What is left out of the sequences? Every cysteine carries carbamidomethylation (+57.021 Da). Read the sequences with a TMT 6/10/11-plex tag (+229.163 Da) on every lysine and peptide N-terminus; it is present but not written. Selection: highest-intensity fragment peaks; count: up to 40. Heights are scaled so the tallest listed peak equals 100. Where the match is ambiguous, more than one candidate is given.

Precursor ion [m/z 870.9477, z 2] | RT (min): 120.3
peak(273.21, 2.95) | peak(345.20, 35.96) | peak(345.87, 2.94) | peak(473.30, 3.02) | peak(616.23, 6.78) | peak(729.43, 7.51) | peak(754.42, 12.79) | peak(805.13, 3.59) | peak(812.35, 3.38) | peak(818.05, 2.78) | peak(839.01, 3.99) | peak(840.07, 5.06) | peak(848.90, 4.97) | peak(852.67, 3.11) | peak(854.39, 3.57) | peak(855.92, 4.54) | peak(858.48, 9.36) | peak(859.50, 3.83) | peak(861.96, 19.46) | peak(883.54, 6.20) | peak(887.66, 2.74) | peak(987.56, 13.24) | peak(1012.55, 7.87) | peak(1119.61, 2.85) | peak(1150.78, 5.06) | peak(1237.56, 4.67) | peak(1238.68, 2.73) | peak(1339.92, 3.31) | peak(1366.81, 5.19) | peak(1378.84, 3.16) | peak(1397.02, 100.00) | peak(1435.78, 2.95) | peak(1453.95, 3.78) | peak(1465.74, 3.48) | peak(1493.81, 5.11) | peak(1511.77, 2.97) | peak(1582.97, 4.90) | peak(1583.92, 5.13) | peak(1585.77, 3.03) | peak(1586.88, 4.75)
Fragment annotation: 345.20 (b1); 616.23 (b4); 729.43 (b5); 754.42 (y6); 858.48 (b6); 859.50 (b6+i); 861.96 (p-H2O^2); 883.54 (y7); 987.56 (b7); 1012.55 (y8); 1150.78 (b8); 1237.56 (b9); 1366.81 (b10); 1378.84 (y12-H2O); 1397.02 (y12); 1435.78 (b11-H2O); 1453.95 (b11)
Leading candidate: N[Deamidated]GTLIEEYSESIR (secure, 99%)
Chemical formula: C72[13C]4H122N17[15N]O28
Theoretical neutral mass: 1739.8780 Da
Precursor mass error: +1.6 ppm
Intensity explained: 74%
Organism: Paratrimastix pyriformis
Measured neutral mass: 1739.881 Da
Residues whose order the peaks leave open: G2-L4, I12-R13

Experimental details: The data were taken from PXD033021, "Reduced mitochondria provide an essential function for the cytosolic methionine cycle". The sample originates from Paratrimastix pyriformis. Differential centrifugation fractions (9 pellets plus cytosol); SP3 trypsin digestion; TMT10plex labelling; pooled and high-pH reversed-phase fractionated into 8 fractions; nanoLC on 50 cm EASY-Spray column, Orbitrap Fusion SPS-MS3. Sample conditions: material: cells; tmt channels: differential centrifugation subcellular fractions (LOPIT). The proteins underwent trypsin digestion. The spectra come from Orbitrap Fusion, and fragmentation was by CID. MS2 resolution: low (0.5 m/z tolerance).